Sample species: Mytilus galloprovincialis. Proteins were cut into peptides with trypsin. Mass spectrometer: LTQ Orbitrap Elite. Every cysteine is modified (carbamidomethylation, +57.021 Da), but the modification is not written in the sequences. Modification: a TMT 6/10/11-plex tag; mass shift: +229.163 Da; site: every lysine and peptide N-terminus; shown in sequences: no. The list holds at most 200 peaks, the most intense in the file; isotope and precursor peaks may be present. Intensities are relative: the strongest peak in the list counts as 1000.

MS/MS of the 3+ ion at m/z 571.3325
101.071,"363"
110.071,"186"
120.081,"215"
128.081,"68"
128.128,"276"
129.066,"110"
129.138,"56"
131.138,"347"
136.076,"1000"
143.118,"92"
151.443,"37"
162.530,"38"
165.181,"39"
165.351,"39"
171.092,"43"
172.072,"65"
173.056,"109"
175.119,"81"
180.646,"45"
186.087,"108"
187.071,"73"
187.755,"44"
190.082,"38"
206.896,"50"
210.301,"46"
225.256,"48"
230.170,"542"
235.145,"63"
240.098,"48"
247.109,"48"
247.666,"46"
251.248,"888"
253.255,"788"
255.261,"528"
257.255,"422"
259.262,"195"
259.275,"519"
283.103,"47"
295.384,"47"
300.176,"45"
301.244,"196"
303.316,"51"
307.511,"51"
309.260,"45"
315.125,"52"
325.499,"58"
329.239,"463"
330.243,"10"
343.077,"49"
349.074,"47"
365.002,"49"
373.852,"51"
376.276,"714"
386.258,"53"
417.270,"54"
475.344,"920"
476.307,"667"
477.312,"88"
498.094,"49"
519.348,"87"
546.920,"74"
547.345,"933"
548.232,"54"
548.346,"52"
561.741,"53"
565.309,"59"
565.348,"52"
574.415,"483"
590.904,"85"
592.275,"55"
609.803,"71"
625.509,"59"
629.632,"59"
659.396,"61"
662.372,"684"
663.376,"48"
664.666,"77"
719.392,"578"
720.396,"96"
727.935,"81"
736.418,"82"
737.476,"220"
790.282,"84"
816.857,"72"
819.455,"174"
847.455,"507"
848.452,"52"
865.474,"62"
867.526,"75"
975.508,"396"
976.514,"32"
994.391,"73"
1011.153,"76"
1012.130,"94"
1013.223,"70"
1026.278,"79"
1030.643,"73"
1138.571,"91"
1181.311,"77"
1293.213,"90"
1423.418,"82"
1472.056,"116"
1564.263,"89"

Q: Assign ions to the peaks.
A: 376.28 (y1) | 475.34 (y2) | 574.42 (y3) | 737.48 (y4) | 329.24 (b1) | 476.31 (b2) | 547.35 (b3) | 662.37 (b4) | 719.39 (b5) | 847.46 (b6) | 975.51 (b7) | 1138.57 (b8) | 301.24 (a1) | 519.35 (a3) | 819.46 (a6) | 173.06 (internal N(+0.98)G) | 186.09 (internal GQ) | 187.07 (internal AN(+0.98)) | 101.07 (immonium Q) | 120.08 (immonium F) | 136.08 (immonium Y) | 230.17 (whole tag) | 128.13 (tag reporter) | 129.14 (tag reporter) | 131.14 (tag reporter) | 330.24 (b1+i) | 477.31 (b2+i) | 548.35 (b3+i) | 663.38 (b4+i) | 720.40 (b5+i) | 848.45 (b6+i) | 976.51 (b7+i)

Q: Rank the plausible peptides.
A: {"VFAN(+0.98)GQQYVVK": "99%"}

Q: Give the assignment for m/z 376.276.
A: m/z 376.276 is y1: the last residue (K), charge 1+.

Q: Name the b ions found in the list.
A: b1, b2, b3, b4, b5, b6, b7 and b8.

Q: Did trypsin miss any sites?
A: No missed cleavages.

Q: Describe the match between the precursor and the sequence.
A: Against the calculated m/z of 571.3310, the error is +2.7 ppm.